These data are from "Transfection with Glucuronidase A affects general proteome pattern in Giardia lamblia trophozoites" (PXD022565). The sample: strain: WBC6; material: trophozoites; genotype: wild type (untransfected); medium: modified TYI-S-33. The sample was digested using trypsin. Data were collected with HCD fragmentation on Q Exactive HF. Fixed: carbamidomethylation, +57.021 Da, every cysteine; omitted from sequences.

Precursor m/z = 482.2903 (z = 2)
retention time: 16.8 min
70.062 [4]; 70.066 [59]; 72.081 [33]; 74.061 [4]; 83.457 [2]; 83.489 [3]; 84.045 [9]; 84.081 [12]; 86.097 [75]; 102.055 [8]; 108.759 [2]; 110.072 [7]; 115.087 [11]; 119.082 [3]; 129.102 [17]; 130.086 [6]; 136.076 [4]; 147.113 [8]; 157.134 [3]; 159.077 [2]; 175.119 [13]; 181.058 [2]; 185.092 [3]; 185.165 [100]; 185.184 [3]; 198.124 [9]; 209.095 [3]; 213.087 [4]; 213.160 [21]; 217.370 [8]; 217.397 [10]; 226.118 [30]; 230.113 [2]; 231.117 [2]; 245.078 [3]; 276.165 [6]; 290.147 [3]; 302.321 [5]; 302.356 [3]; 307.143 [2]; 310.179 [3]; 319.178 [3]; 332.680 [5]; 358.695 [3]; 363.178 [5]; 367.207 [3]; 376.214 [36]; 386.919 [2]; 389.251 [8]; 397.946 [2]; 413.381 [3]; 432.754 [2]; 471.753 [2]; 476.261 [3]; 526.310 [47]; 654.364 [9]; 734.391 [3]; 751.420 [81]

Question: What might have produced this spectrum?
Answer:
  VIPQHLTR (confidence 0.99)

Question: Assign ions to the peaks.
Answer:
y1 175.12
y2 276.17
y3 389.25
y4 526.31
y5 654.36
y6 751.42
y6(2+) 376.21
y7(2+) 432.75
b2 213.16
y5-NH3(2+) 319.18
y6-NH3 734.39
y6-H2O(2+) 367.21
a2 185.17
int PQ-CO 198.12
int PQ 226.12
int PQH 363.18
int IPQH 476.26
immonium P 70.07
immonium V 72.08
immonium T 74.06
immonium Q-NH3 84.05
immonium L/I 86.10
immonium H 110.07

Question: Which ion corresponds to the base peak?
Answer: Identity of m/z 185.165: a2 - the first 2 residues (VI), charge 1+, minus CO.